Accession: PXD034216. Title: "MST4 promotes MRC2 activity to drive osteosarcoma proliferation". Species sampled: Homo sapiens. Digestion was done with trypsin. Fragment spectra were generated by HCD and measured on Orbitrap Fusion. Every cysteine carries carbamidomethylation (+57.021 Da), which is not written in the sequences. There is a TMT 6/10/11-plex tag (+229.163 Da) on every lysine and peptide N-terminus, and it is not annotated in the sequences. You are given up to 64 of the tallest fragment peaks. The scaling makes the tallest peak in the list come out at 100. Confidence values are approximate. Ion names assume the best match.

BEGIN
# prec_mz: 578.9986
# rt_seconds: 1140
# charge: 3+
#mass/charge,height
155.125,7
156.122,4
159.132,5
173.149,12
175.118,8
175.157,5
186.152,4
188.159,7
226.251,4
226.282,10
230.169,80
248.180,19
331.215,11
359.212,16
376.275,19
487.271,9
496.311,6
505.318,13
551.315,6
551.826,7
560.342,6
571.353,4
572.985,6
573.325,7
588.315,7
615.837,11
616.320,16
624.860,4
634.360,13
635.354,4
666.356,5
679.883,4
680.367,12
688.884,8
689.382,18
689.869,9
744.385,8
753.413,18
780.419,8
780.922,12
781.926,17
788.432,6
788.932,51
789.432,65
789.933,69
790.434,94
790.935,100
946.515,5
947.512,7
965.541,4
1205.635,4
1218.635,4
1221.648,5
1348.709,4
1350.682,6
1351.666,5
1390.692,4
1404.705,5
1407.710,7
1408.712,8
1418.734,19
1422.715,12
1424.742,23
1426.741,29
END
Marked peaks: 230.169 = cleaved tag | 331.215 = a1 | 359.212 = b1 | 376.275 = y1 | 487.271 = b2 | 496.311 = y4(2+) | 505.318 = y2 | 551.315 = b5(2+) | 551.826 = y5-NH3(2+) | 560.342 = y5(2+) | 572.985 = parent-H2O(3+) | 573.325 = parent-NH3(3+) | 588.315 = a3 | 615.837 = b6(2+) | 616.320 = b3 | 624.860 = y6(2+) | 634.360 = y3 | 679.883 = y7-H2O(2+) | 680.367 = b7(2+) | 688.884 = y7(2+)
Best match: EQEQKEEK
How sure: 0.99
Other possibilities: none
Formula: C66[13C]12H130N15[15N]3O25
Share of listed intensity explained: 27%
Backbone bonds with an ion: 7 of 7
Source protein: A-kinase anchor protein 17A (AKAP17A, Q02040)
Location: 390-397
Neutral mass: 1733.974 Da
Residues the ladder does not order: none